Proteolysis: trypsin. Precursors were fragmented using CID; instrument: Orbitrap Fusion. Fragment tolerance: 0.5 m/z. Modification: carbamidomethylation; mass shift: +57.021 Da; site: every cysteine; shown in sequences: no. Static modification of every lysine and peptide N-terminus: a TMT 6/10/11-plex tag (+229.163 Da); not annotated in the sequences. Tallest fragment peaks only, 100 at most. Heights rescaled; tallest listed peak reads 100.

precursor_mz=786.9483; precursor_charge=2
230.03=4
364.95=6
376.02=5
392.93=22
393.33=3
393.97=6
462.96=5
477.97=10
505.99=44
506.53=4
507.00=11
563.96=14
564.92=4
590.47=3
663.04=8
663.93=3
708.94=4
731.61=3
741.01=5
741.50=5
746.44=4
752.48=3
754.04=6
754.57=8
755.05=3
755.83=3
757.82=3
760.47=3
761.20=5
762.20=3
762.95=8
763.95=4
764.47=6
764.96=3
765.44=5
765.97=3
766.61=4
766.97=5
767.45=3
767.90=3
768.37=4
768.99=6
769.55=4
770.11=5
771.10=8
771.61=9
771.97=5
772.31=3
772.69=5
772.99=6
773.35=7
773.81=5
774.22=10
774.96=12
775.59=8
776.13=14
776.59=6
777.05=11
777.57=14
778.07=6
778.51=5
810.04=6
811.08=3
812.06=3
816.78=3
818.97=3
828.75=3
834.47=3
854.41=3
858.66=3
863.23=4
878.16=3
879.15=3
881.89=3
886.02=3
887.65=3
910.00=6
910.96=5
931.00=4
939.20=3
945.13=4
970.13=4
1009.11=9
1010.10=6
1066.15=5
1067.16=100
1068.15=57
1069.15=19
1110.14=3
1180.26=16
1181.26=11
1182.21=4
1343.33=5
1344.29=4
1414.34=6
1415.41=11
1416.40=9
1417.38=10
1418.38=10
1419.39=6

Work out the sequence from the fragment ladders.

For the precursor at m/z 786.9483 in charge state 2+, the neutral mass is 1571.882 Da.

y series | from C-terminus | start H2O + H+ (19.018):
y1 376.02: +357.00 = K(+229.16)
y2 462.96: +86.94 = S
y3 563.96: +101.00 = T
y4 663.04: +99.08 = V
y6 970.13: +307.09 = possibly C(+57.02) + F, or C(+57.02) + M(+15.99) (order not shown)
y7 1067.16: +97.03 = P
y8 1180.26: +113.10 = L/I
Final y -> MH+: 392.63 = Y with the terminal +229.16

From a start of one proton (1.007), the b ions read from the N-terminal end:
b1 392.93: +391.92 = Y with the terminal +229.16
b2 505.99: +113.06 = L/I
b? 1009.11: +503.12 = a stretch that the mass alone does not identify
b? 1110.14: +101.03 = T
Between the last b ion and the whole peptide (MH+ - H2O): 444.74 = possibly K(+229.16) + S (order not shown)

So far the sequence reads YLP<gap 307.09>VTSK, with masses in place of the unread parts. Mass does not tell L from I, so L stands for either.

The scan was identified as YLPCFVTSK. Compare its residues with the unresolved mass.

307.09 = C[+57.0215]F (calculated 307.099)
The whole peptide comes to 1571.879 Da, against 1571.882 measured.

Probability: 0.98
Ion assignments: y7 = 1067.16, y7 M+1 = 1068.15, b2 = 505.99, b1 = 392.93, y8 = 1180.26, prec-H2O 2+ = 777.57, y3 = 563.96, y8 M+1 = 1181.26, a2 = 477.97, b6 = 1009.11, y4 = 663.04, b6 M+1 = 1010.10, a1 = 364.95, y2 = 462.96, y1 = 376.02, y6 = 970.13, y3 M+1 = 564.92, b7 = 1110.14, y4 M+1 = 663.93